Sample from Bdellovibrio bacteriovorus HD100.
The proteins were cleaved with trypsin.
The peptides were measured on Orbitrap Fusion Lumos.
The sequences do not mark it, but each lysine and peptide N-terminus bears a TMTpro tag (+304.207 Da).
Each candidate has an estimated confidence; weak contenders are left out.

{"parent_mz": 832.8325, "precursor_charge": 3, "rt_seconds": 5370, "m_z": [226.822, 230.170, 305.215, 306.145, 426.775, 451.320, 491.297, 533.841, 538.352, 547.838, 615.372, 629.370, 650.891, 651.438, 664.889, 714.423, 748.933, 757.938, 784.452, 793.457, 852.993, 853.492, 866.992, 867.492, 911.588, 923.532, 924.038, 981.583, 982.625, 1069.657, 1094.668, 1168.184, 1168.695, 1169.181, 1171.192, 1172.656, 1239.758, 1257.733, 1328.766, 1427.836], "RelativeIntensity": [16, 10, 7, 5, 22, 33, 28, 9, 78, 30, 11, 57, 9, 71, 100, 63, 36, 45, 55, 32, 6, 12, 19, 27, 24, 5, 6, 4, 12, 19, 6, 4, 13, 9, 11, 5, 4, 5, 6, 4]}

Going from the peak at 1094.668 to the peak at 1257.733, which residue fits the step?
A difference of 163.065 is observed; it matches tyrosine (Y), residue mass 163.063.

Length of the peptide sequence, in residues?
It has 14 residues.

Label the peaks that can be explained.
b6++ 664.889, y2 538.352, y3 651.438, b7++ 714.423, b5++ 629.370, b9-H2O++ 784.452, b8++ 757.938, b8-H2O++ 748.933, y1 451.320, b9++ 793.457, b4++ 547.838, b3++ 491.297, b10++ iso1 867.492, y5 911.588, b2++ 426.775, b10++ 866.992, y7 1069.657, y6 982.625, intact tag 305.215, b11++ iso1 924.038, b4 1094.668, b6 1328.766, internal-SAF 306.145, b11++ 923.532, b5 1257.733, b3 981.583, y9 1239.758, b7 1427.836

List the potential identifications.
KDEIYAVSAFILSK, 0.99